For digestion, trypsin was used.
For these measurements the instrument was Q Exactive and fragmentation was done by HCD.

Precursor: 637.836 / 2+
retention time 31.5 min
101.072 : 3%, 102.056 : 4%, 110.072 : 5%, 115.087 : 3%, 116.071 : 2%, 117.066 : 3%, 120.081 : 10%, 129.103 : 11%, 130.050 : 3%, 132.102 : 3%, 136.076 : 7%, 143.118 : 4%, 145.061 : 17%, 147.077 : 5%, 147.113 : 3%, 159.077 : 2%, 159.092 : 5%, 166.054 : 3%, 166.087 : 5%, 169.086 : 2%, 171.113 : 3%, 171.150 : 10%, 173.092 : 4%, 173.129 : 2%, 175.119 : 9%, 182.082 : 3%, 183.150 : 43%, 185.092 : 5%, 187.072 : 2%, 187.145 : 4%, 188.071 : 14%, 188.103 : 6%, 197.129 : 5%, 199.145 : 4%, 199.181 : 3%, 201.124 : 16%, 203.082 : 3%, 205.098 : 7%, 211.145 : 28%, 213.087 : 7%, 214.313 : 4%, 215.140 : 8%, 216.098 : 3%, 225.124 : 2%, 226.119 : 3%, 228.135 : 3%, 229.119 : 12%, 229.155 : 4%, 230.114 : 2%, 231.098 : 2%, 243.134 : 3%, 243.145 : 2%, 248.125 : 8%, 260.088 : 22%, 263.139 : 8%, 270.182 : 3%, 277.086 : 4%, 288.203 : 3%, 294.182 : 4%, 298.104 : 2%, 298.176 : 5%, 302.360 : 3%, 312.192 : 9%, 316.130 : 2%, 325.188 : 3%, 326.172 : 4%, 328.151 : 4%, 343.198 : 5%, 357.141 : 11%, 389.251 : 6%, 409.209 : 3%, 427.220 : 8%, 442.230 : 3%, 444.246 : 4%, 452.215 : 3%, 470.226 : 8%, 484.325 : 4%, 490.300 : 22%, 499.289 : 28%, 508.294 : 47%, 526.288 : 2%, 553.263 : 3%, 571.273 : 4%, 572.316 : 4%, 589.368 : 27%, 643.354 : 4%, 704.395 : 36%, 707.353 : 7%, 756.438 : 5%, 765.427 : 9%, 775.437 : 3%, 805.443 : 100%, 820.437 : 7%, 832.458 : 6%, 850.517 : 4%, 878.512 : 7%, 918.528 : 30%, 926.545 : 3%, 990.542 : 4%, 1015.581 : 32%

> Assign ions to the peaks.
ion	m/z
y1 +R	175.12
y2 +L	288.20
y3 +T	389.25
y4 +T	490.30
y5 +V	589.37
y6 +D	704.40
y7 +T	805.44
y8 +L	918.53
y9 +P	1015.58
y9(2+)	508.29
b2 +SG	145.06
b3 +D	260.09
b4 +P	357.14
b5 +L	470.23
b6 +T	571.27
y9-18(2+)	499.29
b5-18	452.22
b6-18	553.26
a2	117.07
a5	442.23
internal VT-28	173.13
internal PL-28	183.15
internal DP-28	185.09
internal LT-28	187.15
internal LT-18	197.13
internal VT	201.12
internal PL	211.15
internal DP	213.09
internal LT	215.14
internal PLT-18	294.18
internal PLT	312.19
internal DPL	326.17
internal DPLT	427.22
internal PLTDV	526.29

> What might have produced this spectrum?
1) SGDPLTDVTTLR 99%

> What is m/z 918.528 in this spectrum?
The ion at m/z 918.528 is y8, corresponding to the last 8 residues (LTDVTTLR), charge 1+.

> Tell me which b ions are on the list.
b2, b3, b4, b5 and b6.